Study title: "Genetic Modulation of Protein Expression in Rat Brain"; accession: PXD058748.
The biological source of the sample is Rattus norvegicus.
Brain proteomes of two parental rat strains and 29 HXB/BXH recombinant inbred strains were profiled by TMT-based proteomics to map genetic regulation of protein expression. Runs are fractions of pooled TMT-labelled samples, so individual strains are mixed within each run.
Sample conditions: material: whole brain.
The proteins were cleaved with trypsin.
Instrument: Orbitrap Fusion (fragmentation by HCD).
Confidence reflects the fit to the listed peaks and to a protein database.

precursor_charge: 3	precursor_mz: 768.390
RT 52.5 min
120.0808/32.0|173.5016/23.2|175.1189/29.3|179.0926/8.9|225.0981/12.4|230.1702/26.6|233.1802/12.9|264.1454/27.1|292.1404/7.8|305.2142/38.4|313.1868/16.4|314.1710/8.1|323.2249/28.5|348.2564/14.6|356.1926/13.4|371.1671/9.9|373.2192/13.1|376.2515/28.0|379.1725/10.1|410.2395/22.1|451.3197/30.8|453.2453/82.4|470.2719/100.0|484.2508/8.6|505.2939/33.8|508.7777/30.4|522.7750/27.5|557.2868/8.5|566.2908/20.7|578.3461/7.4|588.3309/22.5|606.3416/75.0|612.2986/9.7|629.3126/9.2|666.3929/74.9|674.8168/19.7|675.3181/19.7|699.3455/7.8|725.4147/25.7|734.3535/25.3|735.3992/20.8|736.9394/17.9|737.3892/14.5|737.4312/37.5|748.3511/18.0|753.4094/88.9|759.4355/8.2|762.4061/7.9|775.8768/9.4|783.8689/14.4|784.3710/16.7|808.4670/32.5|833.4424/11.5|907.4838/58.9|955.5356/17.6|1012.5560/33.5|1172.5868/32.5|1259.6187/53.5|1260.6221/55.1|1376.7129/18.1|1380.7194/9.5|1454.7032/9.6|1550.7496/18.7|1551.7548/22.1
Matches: {"(+304.21)-AETFPGHSC(+57.02)GFAAPVPPTR": "99%"}
Mods: a TMTpro tag on the N-terminus and carbamidomethylation on C9 | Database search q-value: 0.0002 | Stretches of unproven order: P5-G6, P14-V15, P17-T18
Fragment annotation:
120.0808: imm F
175.1189: y1+
225.0981: internal-HS
292.1404: internal-PGH
305.2142: intact tag
348.2564: a1+
356.1926: y3-NH3+
373.2192: y3+
376.2515: b1+
379.1725: internal-PGHS
453.2453: y4-NH3+
470.2719: y4+
505.2939: b2+
522.7750: b7++
557.2868: b8-H2O++
566.2908: b8++
578.3461: a3+
588.3309: b3-H2O+
606.3416: b3+
666.3929: y6+
674.8168: b10++
675.3181: b10++ isotope
725.4147: a4+
735.3992: b4-H2O+
737.4312: y7+
748.3511: b11++
753.4094: b4+
775.8768: y15++
783.8689: b12++
784.3710: b12++ isotope
808.4670: y8+
907.4838: b6+
955.5356: y9+
1012.5560: y10+
1172.5868: y11+
1259.6187: y12+
1260.6221: y12+ isotope
1550.7496: y15+
1551.7548: y15+ isotope